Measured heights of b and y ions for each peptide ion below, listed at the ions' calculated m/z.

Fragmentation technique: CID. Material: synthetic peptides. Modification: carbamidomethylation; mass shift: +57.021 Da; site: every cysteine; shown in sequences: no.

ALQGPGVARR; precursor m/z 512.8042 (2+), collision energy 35
175.119 63 y1
185.128 27 b2
313.187 20 b3
328.204 53 y6++
331.220 9 y2
356.714 82 y7++
370.208 17 b4
402.257 19 y3
420.744 76 y8++
425.748 9 b9++
467.261 13 b5
477.286 40 y9++
501.326 24 y4
524.283 6 b6
558.347 9 y5
623.351 10 b7
655.400 33 y6
694.388 12 b8
712.421 53 y7
840.480 8 y8
850.489 100 b9

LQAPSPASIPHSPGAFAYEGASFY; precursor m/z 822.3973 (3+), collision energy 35
242.150 18 b2
313.187 42 b3
329.150 89 y2
410.240 4 b4
416.182 60 y3
487.219 11 y4
497.272 26 b5
544.240 55 y5
550.298 5 b11++
593.814 21 b12++
594.325 3 b6
642.341 6 b13++
665.362 14 b7
673.283 100 y6
706.370 23 b15++
752.331 23 y14++
752.394 23 b8
779.904 62 b16++
815.423 14 b17++
836.346 32 y7
857.399 5 y16++
865.478 30 b9
900.915 9 y17++
907.383 28 y8
936.434 17 y18++
962.531 57 b10
984.960 30 y19++
989.987 77 b20++
1028.476 6 y20++
1054.452 20 y9
1099.589 11 b11
1125.489 22 y10
1279.563 5 y12
1366.595 2 y13
1600.707 6 y15

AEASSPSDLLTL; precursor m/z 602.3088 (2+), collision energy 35
201.087 2 b2
233.150 11 y2
272.124 1 b3
346.234 3 y3
359.156 3 b4
446.188 8 b5
459.318 2 y4
543.241 2 b6
574.345 100 y5
630.273 2 b7
661.377 1 y6
745.300 2 b8
758.429 21 y7
845.461 7 y8
858.384 4 b9
932.494 1 y9
971.468 17 b10
1003.531 1 y10
1072.516 7 b11
1132.573 1 y11

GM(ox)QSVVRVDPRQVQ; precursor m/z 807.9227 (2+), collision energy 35
246.145 1 y2
333.123 1 b3
374.203 1 y3
420.155 1 b4
421.230 1 y7++
437.234 1 b8++
499.281 1 y8++
519.223 1 b5
530.305 1 y4
543.274 1 b10++
548.815 1 y9++
598.349 1 y10++
618.292 1 b6
621.325 1 b11++
627.357 100 y5
641.865 1 y11++
685.354 1 b12++
705.894 1 y12++
734.888 1 b13++
742.384 1 y6
774.393 1 b7
779.412 1 y13++
841.453 1 y7
873.461 1 b8
988.488 78 b9
997.554 1 y8
1085.541 1 b10
1096.622 1 y9
1195.691 1 y10
1241.642 1 b11
1282.723 1 y11
1468.769 1 b13

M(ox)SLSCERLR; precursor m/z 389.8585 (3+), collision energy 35
144.605 1 y2++
175.119 3 y1
235.075 14 b2
287.177 9 y4++
288.203 3 y2
348.159 50 b3
410.708 100 y6++
435.191 1 b4
444.304 7 y3
467.250 64 y7++
497.228 2 b8++
510.766 45 y8++
573.347 1 y4
595.221 1 b5
724.264 1 b6
733.377 1 y5
820.409 1 y6
880.365 1 b7
993.449 1 b8

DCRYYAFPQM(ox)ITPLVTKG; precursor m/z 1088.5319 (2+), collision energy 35
305.182 1 y3
404.250 4 y4
432.166 2 b3
488.281 1 y9++
517.334 2 y5
552.310 1 y10++
595.229 3 b4
601.258 1 b9++
614.387 26 y6
674.371 2 y12++
674.776 2 b10++
709.889 1 y13++
715.435 17 y7
731.318 3 b11++
758.293 13 b5
781.842 3 b12++
791.421 1 y14++
828.519 5 y8
829.330 24 b6
830.368 11 b13++
872.953 2 y15++
886.910 6 b14++
936.445 8 b15++
975.554 9 y9
976.398 100 b7
986.968 4 b16++
1051.016 2 b17++
1073.451 2 b8
1103.613 1 y10
1200.666 42 y11
1201.510 30 b9
1347.734 10 y12
1348.545 10 b10
1418.771 6 y13
1461.629 15 b11
1562.677 30 b12
1581.834 2 y14
1659.729 1 b13
1744.898 2 y15
1772.813 6 b14
1871.882 13 b15
1900.999 1 y16
1972.930 4 b16

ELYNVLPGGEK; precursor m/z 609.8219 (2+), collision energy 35
243.134 4 b2
244.129 1 y5++
276.155 1 y2
333.177 1 y3
390.198 3 y4
406.197 2 b3
407.227 1 y8++
487.251 100 y5
488.759 26 y9++
520.240 4 b4
545.301 1 y10++
600.335 81 y6
619.309 11 b5
699.404 14 y7
732.393 19 b6
813.446 15 y8
829.445 1 b7
886.467 1 b8
943.488 1 b9
976.510 14 y9
1072.531 1 b10
1089.594 1 y10